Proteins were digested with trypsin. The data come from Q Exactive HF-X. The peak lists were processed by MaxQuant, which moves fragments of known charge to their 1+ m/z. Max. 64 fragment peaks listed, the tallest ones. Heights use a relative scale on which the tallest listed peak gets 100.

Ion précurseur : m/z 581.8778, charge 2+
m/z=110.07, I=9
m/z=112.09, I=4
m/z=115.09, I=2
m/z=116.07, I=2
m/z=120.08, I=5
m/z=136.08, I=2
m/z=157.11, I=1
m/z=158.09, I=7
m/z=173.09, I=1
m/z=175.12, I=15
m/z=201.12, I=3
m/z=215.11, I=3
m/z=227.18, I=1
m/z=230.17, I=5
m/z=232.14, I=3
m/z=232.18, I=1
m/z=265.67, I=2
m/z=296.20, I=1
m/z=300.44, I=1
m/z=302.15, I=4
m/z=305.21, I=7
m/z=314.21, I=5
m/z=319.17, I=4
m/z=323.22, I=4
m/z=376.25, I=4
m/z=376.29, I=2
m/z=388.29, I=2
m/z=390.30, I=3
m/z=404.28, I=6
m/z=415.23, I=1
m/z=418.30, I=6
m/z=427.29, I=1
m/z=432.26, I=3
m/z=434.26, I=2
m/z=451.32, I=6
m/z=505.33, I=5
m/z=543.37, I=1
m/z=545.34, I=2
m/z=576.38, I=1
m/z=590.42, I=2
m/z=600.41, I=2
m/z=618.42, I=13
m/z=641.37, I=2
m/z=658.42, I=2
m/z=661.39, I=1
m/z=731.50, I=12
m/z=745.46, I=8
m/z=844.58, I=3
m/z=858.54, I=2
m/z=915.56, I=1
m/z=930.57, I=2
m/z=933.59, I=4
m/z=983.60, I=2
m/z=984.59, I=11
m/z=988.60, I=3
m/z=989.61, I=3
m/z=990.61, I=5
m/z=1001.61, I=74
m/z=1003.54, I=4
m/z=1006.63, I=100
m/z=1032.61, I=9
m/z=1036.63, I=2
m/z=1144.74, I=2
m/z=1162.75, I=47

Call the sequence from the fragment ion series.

Neutral mass 1161.741 Da (precursor m/z 581.8778, 2+).

The y series goes from the C-terminus, and its starting value is water plus a proton (19.018):
y1 175.12: +156.10 = R
y2 232.14: +57.02 = G
y3 319.17: +87.03 = S
y4 432.26: +113.09 = L/I
y5 545.34: +113.08 = L/I
y6 658.42: +113.08 = L/I
y7 745.46: +87.04 = S
Gap between the last y ion and the whole peptide (MH+): 417.29 = L/I with the terminal +304.21

With a proton (1.007) as the starting point, the b ladder from the N-terminus reads:
b1 418.30: +417.29 = L/I with the terminal +304.21
b2 505.33: +87.03 = S
b3 618.42: +113.09 = L/I
b4 731.50: +113.08 = L/I
b5 844.58: +113.08 = L/I
Interval from the last b ion to the full peptide (MH+ less H2O): 300.16 = an open gap

matched_peptide = (+304.21)-LSLLLSGR; calculated_mass = 1161.741 Da. Note that the steps do not separate L from I.

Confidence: 99%
Fragment matches: y1 +R at 175.12; y2 +G at 232.14; y3 +S at 319.17; y4 +L at 432.26; y5 +L at 545.34; y6 +L at 658.42; y7 +S at 745.46; b1 +(+304.21)-L at 418.30; b2 +S at 505.33; b3 +L at 618.42; b4 +L at 731.50; b5 +L at 844.58; y1-H2O at 157.11; y1-NH3 at 158.09; y2-NH3 at 215.11; y3-NH3 at 302.15; y4-NH3 at 415.23; b3-H2O at 600.41; a1 at 390.30; a3 at 590.42; precursor at 1162.75; SLL-H2O internal at 296.20; SLL internal at 314.21; SLLL internal at 427.29; imm. R-NH3 at 112.09; whole tag at 305.21